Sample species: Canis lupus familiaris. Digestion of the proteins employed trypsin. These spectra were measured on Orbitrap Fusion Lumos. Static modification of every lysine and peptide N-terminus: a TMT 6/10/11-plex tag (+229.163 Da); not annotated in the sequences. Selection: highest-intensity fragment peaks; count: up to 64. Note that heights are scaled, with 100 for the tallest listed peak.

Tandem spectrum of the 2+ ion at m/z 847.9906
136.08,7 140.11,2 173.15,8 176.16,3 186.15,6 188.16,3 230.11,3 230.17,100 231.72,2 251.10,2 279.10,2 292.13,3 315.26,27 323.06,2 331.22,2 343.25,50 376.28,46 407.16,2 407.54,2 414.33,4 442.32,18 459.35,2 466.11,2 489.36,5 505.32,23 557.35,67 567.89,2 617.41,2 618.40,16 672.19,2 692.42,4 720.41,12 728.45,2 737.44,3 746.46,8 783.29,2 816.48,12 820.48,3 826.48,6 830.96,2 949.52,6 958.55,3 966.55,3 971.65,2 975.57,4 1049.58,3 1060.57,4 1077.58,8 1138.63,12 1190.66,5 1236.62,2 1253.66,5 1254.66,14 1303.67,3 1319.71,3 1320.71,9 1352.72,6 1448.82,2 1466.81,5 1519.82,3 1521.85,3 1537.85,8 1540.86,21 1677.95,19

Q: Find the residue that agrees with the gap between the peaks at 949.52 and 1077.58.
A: The difference is 128.06, which corresponds to glutamine (Q), residue mass 128.06.

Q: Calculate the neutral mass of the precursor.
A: 1693.967 Da. Working: subtract the proton mass 1.00728 from the m/z, then multiply by 2.

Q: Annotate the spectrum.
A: 376.28 = y1, 505.32 = y2, 618.40 = y3, 746.46 = y4, 975.57 = y6, 1138.63 = y7, 1253.66 = y8, 1352.72 = y9, 343.25 = b1, 442.32 = b2, 557.35 = b3, 720.41 = b4, 949.52 = b6, 1077.58 = b7, 1190.66 = b8, 1319.71 = b9, 728.45 = y4-H2O, 958.55 = y6-NH3, 1236.62 = y8-NH3, 315.26 = a1, 414.33 = a2, 692.42 = a4, 1049.58 = a7, 230.11 = int. QT, 251.10 = int. DY-CO, 279.10 = int. DY, 292.13 = int. YQ, 407.16 = int. DYQ, 136.08 = immonium Y, 230.17 = whole tag

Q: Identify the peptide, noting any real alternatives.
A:
1) LVDYQTQLEK | secure

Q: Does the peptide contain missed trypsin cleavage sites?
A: Count: 0.